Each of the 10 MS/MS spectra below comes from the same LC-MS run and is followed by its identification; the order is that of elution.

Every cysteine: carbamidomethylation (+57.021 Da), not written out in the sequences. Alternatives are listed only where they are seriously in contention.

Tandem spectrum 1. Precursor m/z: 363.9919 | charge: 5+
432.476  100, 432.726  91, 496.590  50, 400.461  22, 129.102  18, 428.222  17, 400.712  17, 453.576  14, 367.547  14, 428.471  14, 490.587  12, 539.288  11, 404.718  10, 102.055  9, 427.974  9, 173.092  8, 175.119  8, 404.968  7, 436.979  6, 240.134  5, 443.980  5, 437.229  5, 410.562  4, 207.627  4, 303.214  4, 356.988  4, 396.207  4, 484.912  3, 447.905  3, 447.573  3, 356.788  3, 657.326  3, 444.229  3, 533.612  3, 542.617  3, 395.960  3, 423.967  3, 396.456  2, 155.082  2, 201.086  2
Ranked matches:
- AEKEEENRRLEEKR (0.99)
Theoretical neutral mass: 1814.9235 Da; Matched intensity: 25%; Residues whose order the peaks leave open: A1-E2, N7-E12
Marked peaks: 496.590 (y11+++) | 453.576 (y10+++) | 367.547 (y8+++) | 539.288 (y12+++) | 102.055 (imm. E) | 173.092 (a2) | 175.119 (y1) | 410.562 (y9+++) | 207.627 (y3-H2O++) | 303.214 (y2) | 201.086 (b2)

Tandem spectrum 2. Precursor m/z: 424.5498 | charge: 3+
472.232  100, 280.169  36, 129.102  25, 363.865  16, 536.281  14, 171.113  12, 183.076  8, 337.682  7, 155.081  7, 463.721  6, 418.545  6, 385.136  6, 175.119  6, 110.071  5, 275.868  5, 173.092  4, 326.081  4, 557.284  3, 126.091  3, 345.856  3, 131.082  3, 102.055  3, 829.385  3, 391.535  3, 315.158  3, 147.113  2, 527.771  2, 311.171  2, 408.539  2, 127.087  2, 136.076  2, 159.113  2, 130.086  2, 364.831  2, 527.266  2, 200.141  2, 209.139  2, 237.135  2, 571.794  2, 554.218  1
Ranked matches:
- [+42.0106]-SAKPGDDVRER (0.99)
Theoretical neutral mass: 1270.6266 Da; Matched intensity: 69%; Residues whose order the peaks leave open: P4-D6, V8-E10
Marked peaks: 472.232 (y8++) | 280.169 (y4++) | 536.281 (y9++) | 183.076 (b2-H2O) | 337.682 (y5++) | 155.081 (int. PG) | 463.721 (y8-NH3++) | 418.545 (precursor-H2O+++) | 385.136 (int. PGDD) | 175.119 (y1) | 173.092 (a2) | 102.055 (a1) | 829.385 (y7-NH3) | 315.158 (y8+++) | 527.771 (y9-NH3++) | 311.171 (b3-H2O) | 127.087 (int. PG-CO) | 200.141 (int. AK) | 571.794 (y10++)

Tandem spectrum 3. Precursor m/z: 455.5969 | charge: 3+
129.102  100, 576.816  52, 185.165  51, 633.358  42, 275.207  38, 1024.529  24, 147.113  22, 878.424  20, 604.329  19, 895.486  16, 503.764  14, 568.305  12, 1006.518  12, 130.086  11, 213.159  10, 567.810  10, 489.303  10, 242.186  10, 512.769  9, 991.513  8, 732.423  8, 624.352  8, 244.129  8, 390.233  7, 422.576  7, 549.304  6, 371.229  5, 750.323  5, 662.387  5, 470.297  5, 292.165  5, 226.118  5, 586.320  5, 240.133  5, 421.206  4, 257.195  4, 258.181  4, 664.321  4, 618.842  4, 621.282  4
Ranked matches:
- VLKEYKDVDKK (0.99)
Theoretical neutral mass: 1363.7711 Da; Matched intensity: 90%; Residues whose order the peaks leave open: none
Marked peaks: 129.102 (y1-H2O) | 576.816 (y9++) | 185.165 (a2) | 633.358 (b5) | 275.207 (y2) | 1024.529 (y8) | 147.113 (y1) | 604.329 (y5) | 895.486 (y7) | 503.764 (y8-H2O++) | 568.305 (y9-NH3++) | 1006.518 (y8-H2O) | 130.086 (y1-NH3) | 213.159 (b2) | 567.810 (y9-H2O++) | 489.303 (y4) | 242.186 (int. LK) | 512.769 (y8++) | 732.423 (y6) | 624.352 (y10-H2O++) | 244.129 (int. KD) | 390.233 (y3) | 422.576 (y10+++) | 549.304 (int. KEYK) | 371.229 (int. LKE) | 470.297 (b4) | 292.165 (int. YK) | 586.320 (y5-H2O) | 421.206 (int. KEY) | 257.195 (y2-H2O) | 258.181 (y2-NH3)

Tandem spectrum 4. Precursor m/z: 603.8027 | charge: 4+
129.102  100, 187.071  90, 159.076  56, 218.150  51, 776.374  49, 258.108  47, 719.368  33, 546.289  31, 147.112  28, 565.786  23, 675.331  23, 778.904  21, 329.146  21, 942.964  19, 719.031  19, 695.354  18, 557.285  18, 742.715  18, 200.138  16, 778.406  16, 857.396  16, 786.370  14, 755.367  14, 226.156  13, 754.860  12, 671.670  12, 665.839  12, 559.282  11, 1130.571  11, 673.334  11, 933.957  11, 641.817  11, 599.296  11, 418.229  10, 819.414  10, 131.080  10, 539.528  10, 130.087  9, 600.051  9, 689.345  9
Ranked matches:
- DAAAAKEEAPKAEPEKTEGAAEAK (0.99)
Theoretical neutral mass: 2411.1816 Da; Matched intensity: 93%; Residues whose order the peaks leave open: D1-A2, P10-E13, P14-E15, G19-A20
Marked peaks: 129.102 (y1-H2O) | 187.071 (b2) | 159.076 (a2) | 218.150 (y2) | 776.374 (y8) | 258.108 (b3) | 719.368 (y21+++ isotope) | 546.289 (y6) | 147.112 (y1) | 565.786 (y11++) | 675.331 (y7) | 778.904 (y15++ isotope) | 329.146 (b4) | 942.964 (y18++) | 719.031 (y21+++) | 695.354 (y20+++) | 557.285 (y22++++) | 742.715 (y22+++) | 200.138 (y2-H2O) | 778.406 (y15++) | 857.396 (b9) | 786.370 (b8) | 755.367 (b15++ isotope) | 226.156 (int. PK) | 754.860 (b15++) | 671.670 (y19+++) | 1130.571 (y11) | 933.957 (b18++) | 641.817 (b13++) | 599.296 (precursor-H2O++++) | 418.229 (y4) | 539.528 (y21++++) | 130.087 (y1-NH3) | 689.345 (b21+++)

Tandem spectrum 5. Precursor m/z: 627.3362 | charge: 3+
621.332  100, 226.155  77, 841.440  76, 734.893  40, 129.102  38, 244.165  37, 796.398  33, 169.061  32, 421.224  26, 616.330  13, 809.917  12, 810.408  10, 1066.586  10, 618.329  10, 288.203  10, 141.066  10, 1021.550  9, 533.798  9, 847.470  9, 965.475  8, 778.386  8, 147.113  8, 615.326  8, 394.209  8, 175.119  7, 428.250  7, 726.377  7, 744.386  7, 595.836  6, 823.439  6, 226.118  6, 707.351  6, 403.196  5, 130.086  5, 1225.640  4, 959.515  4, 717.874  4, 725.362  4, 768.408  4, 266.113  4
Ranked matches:
- [+42.0106]-SGPKPFSAPKPQTSPSPK (0.99)
Theoretical neutral mass: 1878.9840 Da; Matched intensity: 87%; Residues whose order the peaks leave open: S1-G2, P3-K4, P5-A8, P9-K10, T13-S14, P15-S16
Marked peaks: 621.332 (precursor-H2O+++) | 226.155 (y2-H2O) | 841.440 (y8) | 734.893 (y14++) | 129.102 (y1-H2O) | 244.165 (y2) | 796.398 (b8-H2O) | 169.061 (b2-H2O) | 421.224 (y8++) | 616.330 (y6) | 809.917 (b16-H2O++) | 810.408 (b16-NH3++) | 1066.586 (y10) | 1021.550 (b10-H2O) | 533.798 (y10++) | 847.470 (y16++) | 147.113 (y1) | 394.209 (b4-H2O) | 428.250 (y4) | 726.377 (y7-H2O) | 744.386 (y7) | 226.118 (int. PQ) | 403.196 (int. PFSA) | 130.086 (y1-NH3) | 717.874 (b14-H2O++) | 725.362 (b7-H2O) | 266.113 (b3-H2O)

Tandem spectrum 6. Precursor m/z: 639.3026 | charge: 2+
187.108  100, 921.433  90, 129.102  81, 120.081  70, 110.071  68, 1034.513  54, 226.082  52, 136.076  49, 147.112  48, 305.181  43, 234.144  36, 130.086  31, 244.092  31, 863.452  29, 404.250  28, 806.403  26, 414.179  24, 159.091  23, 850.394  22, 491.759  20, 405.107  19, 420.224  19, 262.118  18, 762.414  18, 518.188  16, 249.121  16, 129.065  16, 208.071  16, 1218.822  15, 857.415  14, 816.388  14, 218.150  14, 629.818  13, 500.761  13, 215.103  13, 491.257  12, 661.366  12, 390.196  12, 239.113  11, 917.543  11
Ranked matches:
- [+42.0106]-NSLDCEIVSAK (0.99)
Theoretical neutral mass: 1276.5969 Da; Matched intensity: 45%; Residues whose order the peaks leave open: N1-S2, C5-I7
Marked peaks: 921.433 (y8) | 129.102 (y1-H2O) | 1034.513 (y9) | 226.082 (b2-H2O) | 147.112 (y1) | 305.181 (y3) | 130.086 (y1-NH3) | 244.092 (b2) | 404.250 (y4) | 806.403 (y7) | 405.107 (int. DCE) | 518.188 (int. LDCE) | 129.065 (a1) | 218.150 (y2)

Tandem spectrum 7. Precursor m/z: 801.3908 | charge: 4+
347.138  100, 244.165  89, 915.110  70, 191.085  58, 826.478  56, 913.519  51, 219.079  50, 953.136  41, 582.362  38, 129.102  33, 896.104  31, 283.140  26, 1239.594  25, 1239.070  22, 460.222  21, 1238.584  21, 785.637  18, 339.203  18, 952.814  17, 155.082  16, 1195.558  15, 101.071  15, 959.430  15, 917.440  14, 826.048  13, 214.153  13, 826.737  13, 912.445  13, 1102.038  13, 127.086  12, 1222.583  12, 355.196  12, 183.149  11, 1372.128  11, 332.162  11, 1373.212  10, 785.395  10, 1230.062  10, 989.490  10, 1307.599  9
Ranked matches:
- M[+15.9949]AQLGPISDAKENPYGEDDNKSPFPLQPK (0.90)
Theoretical neutral mass: 3201.5288 Da; Matched intensity: 76%; Residues whose order the peaks leave open: M1-A2, P6-I7, S8-A10, K11-K21, P23-F24, P25-Q27, P28-K29
Marked peaks: 347.138 (b3) | 244.165 (y2) | 915.110 (y25+++) | 191.085 (a2) | 826.478 (y7) | 913.519 (y8) | 219.079 (b2) | 582.362 (y5) | 129.102 (y1-H2O) | 896.104 (y24+++) | 283.140 (b3-CH4SO) | 1239.594 (b12-H2O) | 460.222 (b4) | 1238.584 (y22++) | 339.203 (int. PLQ) | 952.814 (y26+++) | 155.082 (b2-CH4SO) | 101.071 (imm. Q) | 1102.038 (y19++) | 355.196 (y3-NH3) | 332.162 (int. SPF) | 785.395 (precursor-CH4SO++++) | 1230.062 (y22-NH3++)

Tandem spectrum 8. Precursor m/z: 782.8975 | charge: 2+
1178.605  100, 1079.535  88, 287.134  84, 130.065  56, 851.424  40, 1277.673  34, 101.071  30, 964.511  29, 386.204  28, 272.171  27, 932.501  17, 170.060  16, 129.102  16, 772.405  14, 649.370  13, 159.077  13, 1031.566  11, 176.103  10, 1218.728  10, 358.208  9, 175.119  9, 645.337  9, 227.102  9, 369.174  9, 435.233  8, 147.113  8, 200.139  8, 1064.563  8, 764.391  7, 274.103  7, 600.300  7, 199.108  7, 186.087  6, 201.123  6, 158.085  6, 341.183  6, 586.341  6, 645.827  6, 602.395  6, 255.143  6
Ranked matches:
- TGQVVDISDTIYPR isolated at M+1 (0.90)
Theoretical neutral mass: 1562.7940 Da; Matched intensity: 70%; Residues whose order the peaks leave open: T1-G2, T10-I11
Marked peaks: 1178.605 (y10) | 1079.535 (y9) | 287.134 (b3) | 851.424 (y7) | 1277.673 (y11) | 101.071 (imm. Q) | 964.511 (y8) | 386.204 (b4) | 272.171 (y2) | 649.370 (y5) | 159.077 (b2) | 358.208 (a4) | 175.119 (y1) | 369.174 (b4-NH3) | 435.233 (y3) | 764.391 (y6) | 600.300 (b6) | 186.087 (int. GQ) | 201.123 (int. IS) | 255.143 (y2-NH3)

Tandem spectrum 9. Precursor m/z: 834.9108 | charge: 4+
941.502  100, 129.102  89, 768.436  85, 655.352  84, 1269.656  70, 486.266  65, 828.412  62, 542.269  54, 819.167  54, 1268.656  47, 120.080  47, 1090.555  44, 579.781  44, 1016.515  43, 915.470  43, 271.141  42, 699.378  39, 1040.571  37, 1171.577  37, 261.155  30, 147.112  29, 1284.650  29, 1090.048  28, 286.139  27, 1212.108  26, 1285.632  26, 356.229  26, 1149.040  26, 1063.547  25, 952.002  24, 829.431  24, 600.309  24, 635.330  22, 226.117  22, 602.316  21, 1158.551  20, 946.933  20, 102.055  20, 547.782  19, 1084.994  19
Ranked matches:
- RGEAQLLM[+15.9949]NEFESAKGDFEKVLEVNPQNK (0.90)
Theoretical neutral mass: 3335.6456 Da; Matched intensity: 69%; Residues whose order the peaks leave open: R1-Q5, N9-E10, S13-D17, F18-E19, P26-Q27
Marked peaks: 941.502 (y8) | 129.102 (y1-H2O) | 768.436 (b7) | 655.352 (b6) | 486.266 (y4) | 828.412 (y7) | 542.269 (b5) | 120.080 (imm. F) | 1090.555 (y19++ isotope) | 579.781 (b10++) | 1016.515 (y18++) | 915.470 (b8) | 699.378 (y6) | 1040.571 (y9) | 261.155 (y2) | 147.112 (y1) | 1090.048 (y19++) | 1149.040 (b20++) | 952.002 (y17++) | 600.309 (y5) | 226.117 (int. PQ) | 1158.551 (b10) | 946.933 (b17++) | 102.055 (imm. E) | 1084.994 (b19++)

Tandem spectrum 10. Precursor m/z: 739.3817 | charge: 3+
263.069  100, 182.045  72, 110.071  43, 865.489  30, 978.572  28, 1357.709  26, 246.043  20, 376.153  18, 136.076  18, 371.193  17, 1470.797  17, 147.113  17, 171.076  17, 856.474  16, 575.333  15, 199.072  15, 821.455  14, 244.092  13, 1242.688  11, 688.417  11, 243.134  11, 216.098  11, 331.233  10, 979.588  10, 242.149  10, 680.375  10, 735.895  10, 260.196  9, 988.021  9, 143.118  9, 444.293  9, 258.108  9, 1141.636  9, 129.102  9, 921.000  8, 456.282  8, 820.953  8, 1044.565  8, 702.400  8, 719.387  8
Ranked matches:
- DM[+15.9949]LEAGILDTYLGKYWAIK (0.99)
Theoretical neutral mass: 2215.1235 Da; Matched intensity: 61%; Residues whose order the peaks leave open: D1-M2, G6-I7, G13-K14, Y15-W16
Marked peaks: 263.069 (b2) | 865.489 (y7) | 978.572 (y8) | 1357.709 (y11) | 376.153 (b3) | 136.076 (imm. Y) | 371.193 (int. LEAG) | 1470.797 (y12) | 147.113 (y1) | 856.474 (y15++) | 199.072 (b2-CH4SO) | 821.455 (y14++ isotope) | 1242.688 (y10) | 243.134 (int. LE) | 331.233 (y3) | 242.149 (int. AGI) | 680.375 (y5) | 735.895 (y12++) | 260.196 (y2) | 258.108 (int. EAG) | 1141.636 (y9) | 129.102 (y1-H2O) | 921.000 (y16++) | 820.953 (y14++)

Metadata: Organism: Homo sapiens. The sample was digested using trypsin. Precursor fragmentation: HCD.